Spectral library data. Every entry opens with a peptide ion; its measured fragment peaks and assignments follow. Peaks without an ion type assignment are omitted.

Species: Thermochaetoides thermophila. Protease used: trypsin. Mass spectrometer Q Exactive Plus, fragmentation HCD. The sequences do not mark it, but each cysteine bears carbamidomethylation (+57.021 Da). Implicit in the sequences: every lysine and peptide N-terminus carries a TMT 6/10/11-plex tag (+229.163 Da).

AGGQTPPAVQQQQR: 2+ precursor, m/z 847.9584
1520.788(6) [b13]
1492.806(4) [a13]
1394.712(22) [y13]
1337.688(6) [y12]
1280.666(7) [y11]
1264.669(5) [b11]
1152.613(20) [y10]
1136.622(9) [b10]
1051.561(100) [y9]
1034.537(12) [y9-NH3]
1008.565(24) [b9]
954.507(11) [y8]
909.495(12) [b8]
839.448(34) [p-NH3 2+]
838.949(18) [p-H2O 2+]
687.350(12) [y5]
644.354(60) [b5]
626.345(3) [b5-H2O]
616.358(13) [a5]
559.287(3) [y4]
543.307(30) [b4]
526.284(9) [y9 2+]
515.311(13) [a4]
431.233(3) [y3]
415.250(8) [b3]
397.240(3) [b3-H2O]
358.228(6) [b2]
301.206(16) [b1]
273.211(5) [a1]
230.169(26) [whole tag]
175.118(14) [y1]
Match confidence: 0.99